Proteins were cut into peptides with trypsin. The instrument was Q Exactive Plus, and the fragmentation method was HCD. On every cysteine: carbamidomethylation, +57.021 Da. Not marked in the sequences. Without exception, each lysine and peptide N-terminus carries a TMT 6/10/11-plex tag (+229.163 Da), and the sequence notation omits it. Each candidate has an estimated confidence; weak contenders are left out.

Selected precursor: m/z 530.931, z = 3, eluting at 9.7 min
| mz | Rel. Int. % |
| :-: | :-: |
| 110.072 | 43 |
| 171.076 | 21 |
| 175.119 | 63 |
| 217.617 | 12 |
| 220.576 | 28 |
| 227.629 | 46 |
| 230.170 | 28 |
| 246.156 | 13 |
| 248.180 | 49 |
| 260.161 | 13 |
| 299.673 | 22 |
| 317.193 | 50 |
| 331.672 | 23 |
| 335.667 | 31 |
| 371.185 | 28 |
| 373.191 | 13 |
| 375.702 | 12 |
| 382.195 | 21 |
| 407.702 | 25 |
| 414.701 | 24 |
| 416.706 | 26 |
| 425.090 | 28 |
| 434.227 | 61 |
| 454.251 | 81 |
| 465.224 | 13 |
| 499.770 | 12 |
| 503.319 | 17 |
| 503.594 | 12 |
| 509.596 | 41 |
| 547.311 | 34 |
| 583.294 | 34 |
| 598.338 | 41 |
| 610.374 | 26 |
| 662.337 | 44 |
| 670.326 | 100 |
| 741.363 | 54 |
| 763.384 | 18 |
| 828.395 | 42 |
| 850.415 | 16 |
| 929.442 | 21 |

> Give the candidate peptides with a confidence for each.
GM(+15.99)LDTSASEHAAR, probability 99%

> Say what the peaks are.
175.12 = y1; 246.16 = y2; 317.19 = y3; 454.25 = y4; 227.63 = y4++; 583.29 = y5; 670.33 = y6; 335.67 = y6++; 741.36 = y7; 371.19 = y7++; 828.40 = y8; 414.70 = y8++; 929.44 = y9; 465.22 = y9++; 434.23 = b2; 547.31 = b3; 662.34 = b4; 763.38 = b5; 850.42 = b6; 598.34 = b4-CH4SO; 509.60 = p-CH4SO+++; 110.07 = imm(H); 230.17 = whole tag

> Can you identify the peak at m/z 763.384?
At m/z 763.384 the ion is b5, which denotes the first 5 residues (GMLDT), charge 1+.

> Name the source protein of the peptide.
ATP synthase gamma chain (atpG, A0A6P1ZK43), residues 237 to 249.

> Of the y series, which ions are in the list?
y1, y2, y3, y4, y5, y6, y7, y8 and y9.

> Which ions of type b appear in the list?
b2, b3, b4, b5 and b6.